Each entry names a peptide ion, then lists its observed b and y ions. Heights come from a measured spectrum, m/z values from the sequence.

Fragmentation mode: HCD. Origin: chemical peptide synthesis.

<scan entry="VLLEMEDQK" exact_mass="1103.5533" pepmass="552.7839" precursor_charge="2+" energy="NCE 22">
<mz>892.408 213.160 779.324 446.708 650.281 326.244 503.250 1005.492 275.171 455.286 519.241 390.198 147.113 830.396 586.327 715.370</mz>
<int>100 90 37 31 23 15 10 9 8 8 8 5 3 3 2 1</int>
<ion>"y7" "b2" "y6" "y7++" "y5" "b3" "y8++" "y8" "y2" "b4" "y4" "y3" "y1" "b7" "b5" "b6"</ion>
</scan>

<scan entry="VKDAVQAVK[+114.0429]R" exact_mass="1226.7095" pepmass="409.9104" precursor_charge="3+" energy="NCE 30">
<mz>587.362 417.257 516.325 414.235 175.119 715.421 513.303 321.184 641.362 564.828 228.171 712.399 343.198 257.155 258.666 1000.553 294.185</mz>
<int>100 65 59 26 25 21 20 16 13 12 7 7 6 4 4 3 2</int>
<ion>"y4" "y2" "y3" "b4" "y1" "y5" "b5" "b6++" "b6" "y9++" "b2" "b7" "b3" "b5++" "y3++" "y8" "y4++"</ion>
</scan>

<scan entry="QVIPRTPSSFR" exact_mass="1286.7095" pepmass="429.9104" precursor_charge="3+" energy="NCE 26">
<mz>474.257 530.799 580.333 425.730 175.119 409.219 593.304 228.134 496.251 297.156 694.352</mz>
<int>100 40 9 6 4 4 4 3 3 1 1</int>
<ion>"y8++" "y9++" "y10++" "y7++" "y1" "y3" "y5" "b2" "y4" "y5++" "y6"</ion>
</scan>

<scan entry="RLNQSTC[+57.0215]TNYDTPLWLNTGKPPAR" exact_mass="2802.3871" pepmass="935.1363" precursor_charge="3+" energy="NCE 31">
<mz>440.262 840.469 953.553 1349.769 1353.585 1139.632 726.426 1454.633 625.378 1075.495 675.388 700.374 570.320 860.404 619.783 727.820 961.452 1252.716 1664.770 175.119 512.294 925.928 1238.558 343.209 477.280 599.326 420.738 568.357 300.167 1210.587 1450.817 1565.844 270.192 384.235 538.251 677.296 725.912 776.346 832.888 363.716</mz>
<int>100 63 53 37 37 35 32 30 27 25 23 20 17 15 13 13 13 12 12 10 10 10 10 8 8 8 7 7 5 5 5 5 3 3 3 3 3 3 3 2</int>
<ion>"y4" "y8" "y9" "y12" "b11" "y10" "y7" "b12" "y6" "b9" "y12++" "b6" "y10++" "b7" "b10++" "b12++" "b8" "y11" "b14" "y1" "b4" "b15++" "b10" "y3" "y9++" "b5" "y8++" "y5" "b5++" "y21++" "y13" "y14" "b2" "b3" "b9++" "b11++" "y13++" "b13++" "b14++" "y7++"</ion>
</scan>

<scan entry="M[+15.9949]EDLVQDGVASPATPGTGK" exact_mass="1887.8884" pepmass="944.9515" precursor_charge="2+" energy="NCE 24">
<mz>459.256 728.394 886.463 1285.638 815.426 604.265 505.196 1157.580 1042.553 1003.440 1161.509 392.112 1074.477 1384.707 1430.647 847.350 560.304 732.323 277.085 204.134 904.372 985.531 1329.599 1497.791 1612.818 305.182 362.203 631.341 147.113</mz>
<int>100 59 51 43 36 35 33 26 24 19 19 18 16 16 16 14 13 10 9 5 5 5 3 3 3 2 2 2 1</int>
<ion>"y5" "y8" "y10" "y14" "y9" "b5" "b4" "y13" "y12" "b9" "b11" "b3" "b10" "y15" "b14" "b7" "y6" "b6" "b2" "y2" "b8" "y11" "b13" "y16" "y17" "y3" "y4" "y7" "y1"</ion>
</scan>

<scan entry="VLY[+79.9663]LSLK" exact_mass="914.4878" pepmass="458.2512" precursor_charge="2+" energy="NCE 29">
<mz>703.343 816.427 408.717 213.160 347.229 460.313 456.189 147.113 260.197 656.305 569.273</mz>
<int>100 84 15 14 13 13 8 7 6 2 1</int>
<ion>"y5" "y6" "y6++" "b2" "y3" "y4" "b3" "y1" "y2" "b5" "b4"</ion>
</scan>

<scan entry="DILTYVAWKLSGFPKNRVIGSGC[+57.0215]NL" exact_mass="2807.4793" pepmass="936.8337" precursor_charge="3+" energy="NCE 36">
<mz>229.118 342.202 443.250 1314.695 1052.560 1183.625 246.145 1017.041 1102.094 1234.149 860.477 924.001 1089.547 132.102 606.313 705.382 776.419 859.954 995.549 1290.709 406.175 607.250 657.851 803.412</mz>
<int>100 44 17 14 11 9 8 8 8 8 5 5 5 3 3 3 3 3 3 3 2 2 2 2</int>
<ion>"b2" "b3" "b4" "y12" "y19++" "y21++" "y2" "y18++" "y20++" "y22++" "b15++" "y17++" "y10" "y1" "b5" "b6" "b7" "y16++" "b17++" "b11" "y3" "y6" "y12++" "y15++"</ion>
</scan>

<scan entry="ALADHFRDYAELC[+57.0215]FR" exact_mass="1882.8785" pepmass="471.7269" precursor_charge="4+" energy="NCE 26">
<mz>645.299 482.218 567.260 580.778 322.187 595.302 604.954 545.259 701.841 185.128 505.238 241.613 298.155 175.119 463.728 688.824 724.345 543.581 508.251 757.354 814.867 1289.591 161.597 363.842 430.535</mz>
<int>100 76 44 37 30 23 19 17 12 11 9 7 7 6 6 5 5 4 2 2 2 2 1 1 1</int>
<ion>"b11++" "y3" "y13+++" "b10++" "y2" "y4" "y14+++" "b9++" "b12++" "b2" "y11+++" "y3++" "y4++" "y1" "b8++" "y10++" "y5" "y12+++" "b5" "y11++" "y12++" "b11" "y2++" "b9+++" "b11+++"</ion>
</scan>

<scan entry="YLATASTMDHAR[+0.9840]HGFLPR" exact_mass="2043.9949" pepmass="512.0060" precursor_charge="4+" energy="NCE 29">
<mz>763.370 798.889 277.155 590.290 726.405 363.706 566.611 589.346 532.928 719.854 546.297 849.412 509.249 669.330 603.810 272.172 532.324 385.256 480.238 348.192 884.931</mz>
<int>100 98 76 64 57 48 45 34 31 31 25 24 21 21 18 11 10 5 5 4 4</int>
<ion>"y13++" "y14++" "b2" "y16+++" "y6" "y6++" "y15+++" "y5" "y14+++" "y12++" "y9++" "y15++" "y13+++" "y11++" "y10++" "y2" "y4" "y3" "y12+++" "b3" "y16++"</ion>
</scan>

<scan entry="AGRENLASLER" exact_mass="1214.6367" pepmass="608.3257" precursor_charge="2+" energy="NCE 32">
<mz>175.119 1041.532 575.315 931.484 802.442 799.406 912.490 504.278 712.374 688.399 285.167 304.162 400.206 641.337 417.246 528.253 129.066 414.210 544.296 572.807 456.749 521.270</mz>
<int>100 71 46 44 34 29 29 25 25 24 15 10 10 10 9 9 7 7 7 5 3 2</int>
<ion>"y1" "b10" "y5" "y8" "y7" "b8" "b9" "y4" "b7" "y6" "b3" "y2" "b8++" "b6" "y3" "b5" "b2" "b4" "y9++" "y10++" "b9++" "b10++"</ion>
</scan>

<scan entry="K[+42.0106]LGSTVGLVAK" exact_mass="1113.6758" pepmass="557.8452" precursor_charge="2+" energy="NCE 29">
<mz>831.493 284.197 944.578 218.150 317.218 341.218 487.324 687.440 774.472 586.392 147.113 428.250 685.388 798.472 430.302 628.366</mz>
<int>100 23 17 9 8 8 8 8 8 5 4 2 2 2 1 1</int>
<ion>"y9" "b2" "y10" "y2" "y3" "b3" "y5" "y7" "y8" "y6" "y1" "b4" "b7" "b8" "y4" "b6"</ion>
</scan>

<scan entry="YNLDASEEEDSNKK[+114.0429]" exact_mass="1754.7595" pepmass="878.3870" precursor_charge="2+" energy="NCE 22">
<mz>739.834 1179.512 278.114 1365.576 1250.550 963.438 261.156 1092.480 834.395 506.225 1478.661 577.262 590.326 705.353 391.198 796.855 1495.618 793.336 389.251 1166.448 922.379 1051.422</mz>
<int>100 95 77 60 57 54 40 37 33 32 32 28 26 26 25 21 18 17 16 15 14 14</int>
<ion>"y12++" "y9" "b2" "y11" "y10" "y7" "y1" "y8" "y6" "b4" "y12" "b5" "y4" "y5" "b3" "y13++" "b13" "b7" "y2" "b10" "b8" "b9"</ion>
</scan>